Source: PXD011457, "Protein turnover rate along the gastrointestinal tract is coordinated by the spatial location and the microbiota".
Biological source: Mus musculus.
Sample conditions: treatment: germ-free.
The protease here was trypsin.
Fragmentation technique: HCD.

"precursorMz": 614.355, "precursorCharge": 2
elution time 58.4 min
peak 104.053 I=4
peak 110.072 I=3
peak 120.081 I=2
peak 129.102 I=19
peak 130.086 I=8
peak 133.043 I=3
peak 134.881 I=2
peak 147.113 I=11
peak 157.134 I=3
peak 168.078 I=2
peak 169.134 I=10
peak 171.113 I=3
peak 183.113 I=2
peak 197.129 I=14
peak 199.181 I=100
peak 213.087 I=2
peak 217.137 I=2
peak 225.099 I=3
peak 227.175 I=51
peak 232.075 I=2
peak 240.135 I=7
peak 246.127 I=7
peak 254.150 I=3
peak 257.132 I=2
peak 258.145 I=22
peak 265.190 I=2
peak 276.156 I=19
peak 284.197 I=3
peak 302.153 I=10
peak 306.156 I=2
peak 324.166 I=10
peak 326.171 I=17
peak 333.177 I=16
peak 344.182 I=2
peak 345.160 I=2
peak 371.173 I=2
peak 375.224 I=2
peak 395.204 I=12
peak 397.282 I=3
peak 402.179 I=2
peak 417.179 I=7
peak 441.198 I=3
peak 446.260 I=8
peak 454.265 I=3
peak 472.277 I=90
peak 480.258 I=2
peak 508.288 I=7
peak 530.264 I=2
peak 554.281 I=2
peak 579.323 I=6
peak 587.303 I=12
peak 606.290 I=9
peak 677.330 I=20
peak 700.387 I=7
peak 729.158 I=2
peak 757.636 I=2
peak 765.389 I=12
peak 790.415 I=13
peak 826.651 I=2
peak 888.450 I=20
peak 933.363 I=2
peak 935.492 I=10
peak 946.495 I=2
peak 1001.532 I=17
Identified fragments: 147.11 [y(1) +K]; 276.16 [y(2) +E]; 375.22 [y(3) +V]; 472.28 [y(4) +P]; 587.30 [y(5) +D]; 700.39 [y(6) +L]; 888.45 [y(8) +GM]; 1001.53 [y(9) +L]; 227.18 [b(2) +IL]; 397.28 [b(4) +LG]; 129.10 [y(1)-H2O]; 130.09 [y(1)-NH3]; 258.15 [y(2)-H2O]; 454.27 [y(4)-H2O]; 199.18 [a(2)]; 169.13 [int PV-CO]; 171.11 [int LG]; 197.13 [int PV]; 213.09 [int DP]; 284.20 [int LLG]; 302.15 [int LGM]; 326.17 [int LDP]; 417.18 [int GMLD]; 441.20 [int DPVE]; 104.05 [M immonium]
Candidates, best first:
- ILLGMLDPVEK, 0.99
Theoretical neutral mass: 1226.6944 Da; Source protein: Peroxiredoxin-6 (Prdx6, O08709); Protein's organism: Mus musculus; Measured neutral mass: 1226.695 Da; Specificity: one end was not made by the enzyme; Order taken from the database: none